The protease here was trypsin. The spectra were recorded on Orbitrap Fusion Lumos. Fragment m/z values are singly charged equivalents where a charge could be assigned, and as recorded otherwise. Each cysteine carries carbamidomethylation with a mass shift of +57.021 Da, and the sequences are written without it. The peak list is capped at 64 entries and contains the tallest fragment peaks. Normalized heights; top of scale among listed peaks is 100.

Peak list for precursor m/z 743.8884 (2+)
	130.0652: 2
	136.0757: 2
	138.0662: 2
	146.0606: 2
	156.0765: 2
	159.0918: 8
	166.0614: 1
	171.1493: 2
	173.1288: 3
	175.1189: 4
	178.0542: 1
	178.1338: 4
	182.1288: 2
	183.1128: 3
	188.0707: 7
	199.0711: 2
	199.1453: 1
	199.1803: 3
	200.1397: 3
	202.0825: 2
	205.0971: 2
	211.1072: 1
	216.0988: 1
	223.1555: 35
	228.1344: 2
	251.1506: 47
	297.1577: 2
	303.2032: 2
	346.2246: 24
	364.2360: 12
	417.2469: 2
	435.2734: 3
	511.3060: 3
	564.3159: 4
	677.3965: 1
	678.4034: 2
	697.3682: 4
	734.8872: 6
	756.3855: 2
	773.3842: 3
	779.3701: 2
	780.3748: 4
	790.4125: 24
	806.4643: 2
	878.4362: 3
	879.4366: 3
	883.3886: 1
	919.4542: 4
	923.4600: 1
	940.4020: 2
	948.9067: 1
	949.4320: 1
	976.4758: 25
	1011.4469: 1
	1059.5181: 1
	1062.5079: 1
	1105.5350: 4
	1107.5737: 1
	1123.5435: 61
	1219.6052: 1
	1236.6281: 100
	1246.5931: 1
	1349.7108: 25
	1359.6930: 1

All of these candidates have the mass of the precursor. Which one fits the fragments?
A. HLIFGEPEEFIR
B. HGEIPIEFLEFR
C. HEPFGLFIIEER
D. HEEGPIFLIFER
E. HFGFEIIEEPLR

Which one? A, HLIFGEPEEFIR.

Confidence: very strong
Peak assignments:
175.1189,y1
205.0971,int FG
223.1555,a2
251.1506,b2
346.2246,b3-H2O
364.2360,b3
435.2734,y3
511.3060,b4
564.3159,y4
697.3682,b6
734.8872,precursor-H2O²⁺
773.3842,y6-NH3
790.4125,y6
919.4542,y7
923.4600,b8
976.4758,y8
1105.5350,y9-H2O
1123.5435,y9
1219.6052,y10-NH3
1236.6281,y10
1349.7108,y11